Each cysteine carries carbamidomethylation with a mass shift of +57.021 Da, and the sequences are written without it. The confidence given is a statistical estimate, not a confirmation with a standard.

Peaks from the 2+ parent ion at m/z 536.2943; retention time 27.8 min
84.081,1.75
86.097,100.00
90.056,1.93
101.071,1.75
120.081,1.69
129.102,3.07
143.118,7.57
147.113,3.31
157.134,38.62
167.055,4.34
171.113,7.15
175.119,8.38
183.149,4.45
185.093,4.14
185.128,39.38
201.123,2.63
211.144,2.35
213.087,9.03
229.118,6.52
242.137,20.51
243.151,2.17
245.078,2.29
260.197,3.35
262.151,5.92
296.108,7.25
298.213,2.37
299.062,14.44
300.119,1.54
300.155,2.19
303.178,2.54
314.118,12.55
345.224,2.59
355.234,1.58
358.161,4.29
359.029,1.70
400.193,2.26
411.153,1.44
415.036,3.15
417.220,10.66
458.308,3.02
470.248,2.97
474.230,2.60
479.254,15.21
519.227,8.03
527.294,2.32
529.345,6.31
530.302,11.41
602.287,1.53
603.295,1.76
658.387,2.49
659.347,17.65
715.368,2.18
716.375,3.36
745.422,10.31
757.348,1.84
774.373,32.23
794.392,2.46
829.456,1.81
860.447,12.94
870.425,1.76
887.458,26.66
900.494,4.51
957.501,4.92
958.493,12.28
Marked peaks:
- L/I immonium, 86.097
- b(2), 185.128
- a(2), 157.134
- y(6), 774.373
- y(7), 887.458
- y(5), 659.347
- y(8), 958.493
- y(4), 530.302
- y(3), 417.220
- y(1), 175.119
- int(LD), 229.118
- int(LDE), 358.161
- int(LD-CO), 201.123
- y(2), 303.178
- b(3), 298.213
- int(DE), 245.078
- y(3)-NH3, 400.193
- int(ALD), 300.155
- y(6)-NH3, 757.348
- y(7)-NH3, 870.425
- Q immonium, 101.071
Call: LALDEINQR [99%]
Modified residues: none
Chemical formula: C45H78N14O16
Bonds covered: 8 of 8
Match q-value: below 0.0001
Protein's organism: Myxococcus xanthus
Precursor neutral mass: 1070.574 Da
Stretches of unproven order: none
Another precursor seems to contribute: LPDSEALAVR, 2+, precursor 535.80. Ions: b(2) 211.144, y(3) 345.224, y(4) 458.308, y(5) 529.345, y(6) 658.387, y(7) 745.422, y(8) 860.447, y(9) 957.501

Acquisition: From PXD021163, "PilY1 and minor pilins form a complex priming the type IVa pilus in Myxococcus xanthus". The sample comes from Myxococcus xanthus DK 1622. Conditions of this sample: strain: DK1622 derivative. Protease used: trypsin. Spectrometer: Q Exactive.